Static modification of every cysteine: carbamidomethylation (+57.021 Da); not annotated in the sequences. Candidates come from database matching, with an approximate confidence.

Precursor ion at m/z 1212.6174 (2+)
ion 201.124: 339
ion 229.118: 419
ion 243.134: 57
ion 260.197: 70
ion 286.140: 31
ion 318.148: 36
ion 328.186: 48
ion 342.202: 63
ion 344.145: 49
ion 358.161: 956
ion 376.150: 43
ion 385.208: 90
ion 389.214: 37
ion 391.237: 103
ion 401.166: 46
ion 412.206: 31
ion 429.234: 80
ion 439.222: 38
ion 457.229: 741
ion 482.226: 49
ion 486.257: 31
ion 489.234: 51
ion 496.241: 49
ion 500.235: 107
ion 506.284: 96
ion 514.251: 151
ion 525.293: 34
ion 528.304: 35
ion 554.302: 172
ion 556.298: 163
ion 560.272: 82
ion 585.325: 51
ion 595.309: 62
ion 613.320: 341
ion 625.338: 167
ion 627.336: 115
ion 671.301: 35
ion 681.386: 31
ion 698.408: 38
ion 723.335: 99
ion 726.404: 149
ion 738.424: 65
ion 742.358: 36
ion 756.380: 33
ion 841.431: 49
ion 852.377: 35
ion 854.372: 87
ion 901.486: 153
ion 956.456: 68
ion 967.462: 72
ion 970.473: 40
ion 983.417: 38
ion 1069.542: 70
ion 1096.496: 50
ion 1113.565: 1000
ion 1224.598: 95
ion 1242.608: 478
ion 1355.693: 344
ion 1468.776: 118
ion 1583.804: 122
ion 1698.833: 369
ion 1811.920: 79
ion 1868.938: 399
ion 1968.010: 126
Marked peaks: y2+ +LK = 260.197; y3+ +M = 391.237; y4+ +Y = 554.302; y5+ +A = 625.338; y6+ +L = 738.424; y7+ +Y = 901.486; y9+ +PD = 1113.565; y10+ +E = 1242.608; y11+ +L = 1355.693; y12+ +L = 1468.776; y13+ +D = 1583.804; y14+ +N[+0.9840] = 1698.833; y15+ +I = 1811.920; y16+ +G = 1868.938; y17+ +V = 1968.010; b2+ +DI = 229.118; b3+ +E = 358.161; b4+ +V = 457.229; b5+ +V = 556.298; b6+ +G = 613.320; b7+ +I = 726.404; b8+ +N[+0.9840] = 841.431; b9+ +D = 956.456; b10+ +L = 1069.542; y10-H2O+ = 1224.598; b4-H2O+ = 439.222; b6-H2O+ = 595.309; a2+ = 201.124; a4+ = 429.234; a5+ = 528.304; a6+ = 585.325; a7+ = 698.408; int IE = 243.134; int GIN[+0.9840] = 286.140; int EVV = 328.186; int IEV = 342.202; int IN[+0.9840]D = 344.145; int PDY = 376.150; int EVVG = 385.208; int GIN[+0.9840]D = 401.166; int PDYL = 489.234; int PDYLA = 560.272; int PDYLAY = 723.335
Potential peptides:
#1 DIEVVGIN[+0.9840]DLLEPDYLAYMLK (prob. 99%)
Modifications: deamidation on N8
Molecular formula: C111H174N22O36S
Monoisotopic mass: 2423.2182 Da
Mass error: +0.9 ppm
Intensity explained: 87%
Protein match: Glyceraldehyde-3-phosphate dehydrogenase (gapA, Q0K700)
Taxon: Cupriavidus necator
Neutral mass: 2423.220 Da

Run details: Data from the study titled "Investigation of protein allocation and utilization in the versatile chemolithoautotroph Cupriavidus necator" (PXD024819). The sample was sourced from Cupriavidus necator H16. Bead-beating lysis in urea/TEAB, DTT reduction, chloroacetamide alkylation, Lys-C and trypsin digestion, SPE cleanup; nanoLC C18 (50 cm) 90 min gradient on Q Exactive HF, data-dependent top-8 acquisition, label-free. Conditions of this sample: strain: H16 (DSM 428); genome: GCA_000009285.2; material: whole cells; setting: chemostat steady state; medium: minimal medium, ammonium limitation (fructose carbon source); dilution rate: 0.25 per hour. Proteolysis was carried out with trypsin. Precursors were fragmented using HCD; instrument: Q Exactive HF.